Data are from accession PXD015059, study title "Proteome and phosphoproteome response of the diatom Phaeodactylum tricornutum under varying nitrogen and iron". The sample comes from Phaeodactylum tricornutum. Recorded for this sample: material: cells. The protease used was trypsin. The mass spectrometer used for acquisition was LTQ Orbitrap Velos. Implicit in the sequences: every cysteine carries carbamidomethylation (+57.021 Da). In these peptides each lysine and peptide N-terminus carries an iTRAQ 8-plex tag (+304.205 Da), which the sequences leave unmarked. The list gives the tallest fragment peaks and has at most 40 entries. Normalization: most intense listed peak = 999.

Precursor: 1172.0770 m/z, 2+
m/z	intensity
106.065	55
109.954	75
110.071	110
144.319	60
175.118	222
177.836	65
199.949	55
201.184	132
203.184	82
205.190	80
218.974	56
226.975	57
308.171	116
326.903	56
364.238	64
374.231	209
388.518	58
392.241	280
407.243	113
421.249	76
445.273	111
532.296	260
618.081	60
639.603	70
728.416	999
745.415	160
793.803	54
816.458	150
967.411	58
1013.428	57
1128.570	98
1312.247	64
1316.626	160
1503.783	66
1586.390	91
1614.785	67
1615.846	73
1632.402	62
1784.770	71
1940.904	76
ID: SAS(+79.97)VNAISTGNNDHGIVFR
Confidence: 65%
Alternative assignments: S(+79.97)ASVNAISTGNNDHGIVFR (prob. 35%)
The peaks do not settle the modification site.
Precursor neutral mass: 2342.139 Da
Fragment annotation, assuming the first: 110.071 = imm(H), 175.118 = y1, 308.171 = internal-HGI, 392.241 = b1, 421.249 = y3, 445.273 = b2-H2O, 532.296 = b3-H3PO4, 728.416 = y6, 745.415 = b5-H3PO4, 1316.626 = y12, 1614.785 = y15